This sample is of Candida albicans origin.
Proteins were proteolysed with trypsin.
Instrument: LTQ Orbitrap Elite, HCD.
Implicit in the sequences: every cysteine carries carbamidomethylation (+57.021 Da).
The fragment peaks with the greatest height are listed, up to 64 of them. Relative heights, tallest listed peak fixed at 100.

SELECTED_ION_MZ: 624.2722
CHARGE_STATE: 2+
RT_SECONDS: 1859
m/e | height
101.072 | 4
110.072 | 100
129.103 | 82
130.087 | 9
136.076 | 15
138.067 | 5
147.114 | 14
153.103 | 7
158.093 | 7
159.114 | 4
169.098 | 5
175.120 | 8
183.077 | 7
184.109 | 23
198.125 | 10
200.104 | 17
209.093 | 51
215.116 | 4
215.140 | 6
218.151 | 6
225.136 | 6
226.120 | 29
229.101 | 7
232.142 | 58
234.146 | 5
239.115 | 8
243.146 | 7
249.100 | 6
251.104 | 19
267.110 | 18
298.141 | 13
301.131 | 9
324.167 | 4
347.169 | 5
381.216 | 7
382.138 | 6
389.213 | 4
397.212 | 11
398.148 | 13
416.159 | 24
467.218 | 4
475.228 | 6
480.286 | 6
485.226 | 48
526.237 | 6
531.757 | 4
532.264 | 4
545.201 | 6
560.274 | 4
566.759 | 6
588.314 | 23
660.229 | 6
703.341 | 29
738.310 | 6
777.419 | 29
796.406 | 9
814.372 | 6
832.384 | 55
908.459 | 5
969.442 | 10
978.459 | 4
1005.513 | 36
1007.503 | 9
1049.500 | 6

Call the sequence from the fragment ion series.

The precursor appears at m/z 624.2722 with charge 2+; its neutral mass is 1246.530 Da.

The y ions, taken from the C-terminus, build up from water plus a proton (19.018):
y1 175.120: +156.102 = R
y2 232.142: +57.022 = G
y3 347.169: +115.027 = D
y4 475.228: +128.059 = Q
y5 588.314: +113.086 = L/I
y6 703.341: +115.027 = D
y7 832.384: +129.043 = E
y8 969.442: +137.058 = H
Last y -> MH+ (whole peptide): 278.10 = a gap consistent with D + Y, or F + M, or M + M(+15.99)

Beginning at a proton (1.007), read the b ions from the N-terminus:
b 416.159: +415.152 = an unread stretch
b 545.201: +129.042 = E
b 660.229: +115.028 = D

So far the sequence reads [278.10]HEDLQDGR, with masses in place of the unread parts. Each L may be isoleucine.

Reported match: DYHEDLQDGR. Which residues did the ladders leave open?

DY weighs 278.090, for the gap of 278.10.
The peptide's calculated mass is 1246.521 Da.

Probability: 99%
Peak assignments: 101.072 is Q immonium, 110.072 is H immonium, 136.076 is Y immonium, 158.093 is y1-NH3, 175.120 is y1, 215.116 is y2-NH3, 232.142 is y2, 239.115 is HE-CO internal, 249.100 is HE-H2O internal, 251.104 is a2, 267.110 is HE internal, 301.131 is YH internal, 347.169 is y3, 382.138 is HED internal, 398.148 is b3-H2O, 416.159 is b3, 475.228 is y4, 485.226 is y8^2, 545.201 is b4, 566.759 is y9^2, 588.314 is y5, 660.229 is b5, 703.341 is y6, 814.372 is y7-H2O, 832.384 is y7, 969.442 is y8